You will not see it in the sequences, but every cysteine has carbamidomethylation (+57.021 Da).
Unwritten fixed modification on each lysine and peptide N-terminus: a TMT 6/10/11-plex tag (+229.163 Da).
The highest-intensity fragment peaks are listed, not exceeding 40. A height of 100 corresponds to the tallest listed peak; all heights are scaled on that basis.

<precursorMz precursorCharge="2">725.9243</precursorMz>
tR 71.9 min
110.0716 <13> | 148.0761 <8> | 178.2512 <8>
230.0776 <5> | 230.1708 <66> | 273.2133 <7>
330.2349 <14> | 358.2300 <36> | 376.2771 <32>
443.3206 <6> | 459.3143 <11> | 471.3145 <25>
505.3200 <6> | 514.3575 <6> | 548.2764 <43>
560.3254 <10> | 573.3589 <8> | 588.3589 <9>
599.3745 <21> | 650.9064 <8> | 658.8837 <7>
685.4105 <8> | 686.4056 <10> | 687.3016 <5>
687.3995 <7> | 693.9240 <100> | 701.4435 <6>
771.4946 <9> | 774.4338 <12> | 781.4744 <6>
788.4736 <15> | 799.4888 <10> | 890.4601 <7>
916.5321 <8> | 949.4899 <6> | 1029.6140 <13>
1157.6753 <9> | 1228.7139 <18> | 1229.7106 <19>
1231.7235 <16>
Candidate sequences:
  QLQSLM(ox)EK | very high
Calculated monoisotopic mass: 1449.8267 Da
Mass error: +5.1 ppm
Share of listed intensity explained: 62%
Bonds covered: 7 of 7
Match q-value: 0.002
Order not shown by the fragments: none
What each peak is: 376.2771 y1, 505.3200 y2, 358.2300 b1, 471.3145 b2, 599.3745 b3, 686.4056 b4, 799.4888 b5, 588.3589 y3-CH4SO, 701.4435 y4-CH4SO, 788.4736 y5-CH4SO, 916.5321 y6-CH4SO, 1029.6140 y7-CH4SO, 781.4744 b5-H2O, 330.2349 a1, 443.3206 a2, 771.4946 a5, 693.9240 p-CH4SO++, 230.1708 cleaved tag

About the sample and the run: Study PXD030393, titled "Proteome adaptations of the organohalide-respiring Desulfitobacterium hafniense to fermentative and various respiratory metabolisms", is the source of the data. Taxon: Desulfitobacterium hafniense DCB-2. Recorded for this sample: strain: DCB-2; material: cells; extract: OFF-Gel peptide fraction; fraction: 04. Protease: trypsin. Fragment spectra were generated by HCD and measured on Orbitrap Fusion Lumos.